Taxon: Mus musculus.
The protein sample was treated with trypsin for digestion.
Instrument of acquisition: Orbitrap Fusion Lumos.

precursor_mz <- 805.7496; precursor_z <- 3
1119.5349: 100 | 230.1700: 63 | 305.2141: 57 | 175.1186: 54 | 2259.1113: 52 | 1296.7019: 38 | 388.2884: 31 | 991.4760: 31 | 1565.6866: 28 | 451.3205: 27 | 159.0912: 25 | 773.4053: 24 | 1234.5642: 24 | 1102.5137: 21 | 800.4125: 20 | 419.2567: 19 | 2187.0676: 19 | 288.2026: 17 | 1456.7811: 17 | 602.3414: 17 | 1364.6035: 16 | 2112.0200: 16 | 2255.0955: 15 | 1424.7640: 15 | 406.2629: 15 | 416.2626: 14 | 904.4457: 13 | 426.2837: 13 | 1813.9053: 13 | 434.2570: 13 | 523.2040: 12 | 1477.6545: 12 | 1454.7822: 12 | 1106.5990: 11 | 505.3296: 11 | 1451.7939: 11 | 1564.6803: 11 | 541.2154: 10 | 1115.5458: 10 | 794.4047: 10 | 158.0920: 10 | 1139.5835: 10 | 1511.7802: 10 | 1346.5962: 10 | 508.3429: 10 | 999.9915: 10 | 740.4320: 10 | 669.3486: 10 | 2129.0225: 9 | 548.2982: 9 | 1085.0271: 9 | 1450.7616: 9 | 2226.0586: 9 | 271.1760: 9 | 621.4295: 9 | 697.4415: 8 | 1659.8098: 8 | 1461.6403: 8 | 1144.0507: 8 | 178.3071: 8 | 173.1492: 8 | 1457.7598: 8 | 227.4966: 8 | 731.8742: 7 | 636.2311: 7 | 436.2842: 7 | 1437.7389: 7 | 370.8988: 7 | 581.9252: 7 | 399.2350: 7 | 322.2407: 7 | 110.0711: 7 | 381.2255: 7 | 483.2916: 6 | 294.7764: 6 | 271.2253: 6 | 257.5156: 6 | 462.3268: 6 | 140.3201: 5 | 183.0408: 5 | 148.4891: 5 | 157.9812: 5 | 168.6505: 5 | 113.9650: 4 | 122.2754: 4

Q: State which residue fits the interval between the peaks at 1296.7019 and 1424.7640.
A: Delta = 128.0621; match: glutamine (Q) (residue mass 128.0586).

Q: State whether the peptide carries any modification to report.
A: Yes (a TMTpro tag on the N-terminus and a TMTpro tag on K2).

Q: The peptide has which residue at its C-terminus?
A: Arginine (R).

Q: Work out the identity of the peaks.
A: 158.0920 y1-NH3 | 159.0912 imm. W | 175.1186 y1 | 271.1760 y2-NH3 | 288.2026 y2 | 305.2141 tag ion | 399.2350 y3-NH3 | 416.2626 y3 | 419.2567 b1 | 426.2837 b2++ | 602.3414 y4 | 773.4053 y6 | 904.4457 y7 | 991.4760 y8 | 1102.5137 y9-NH3 | 1119.5349 y9 | 1234.5642 y10 | 1296.7019 b6 | 1424.7640 b7 | 1477.6545 y12 | 1564.6803 y13 | 1813.9053 b11

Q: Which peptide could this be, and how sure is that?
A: (+304.21)-NK(+304.21)SNEDQSMGNWQIR
ID confidence: 0.99

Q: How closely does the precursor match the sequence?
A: Theoretical m/z = 805.7492, thus error = +0.5 ppm.

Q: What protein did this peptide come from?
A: Prelamin-A/C (Lmna, P48678), residues 456 to 470.

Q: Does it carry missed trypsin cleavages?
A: Missed sites: 1, after K2.

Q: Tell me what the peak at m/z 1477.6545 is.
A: Identity of m/z 1477.6545: y12 - the last 12 residues (NEDQSMGNWQIR), charge 1+.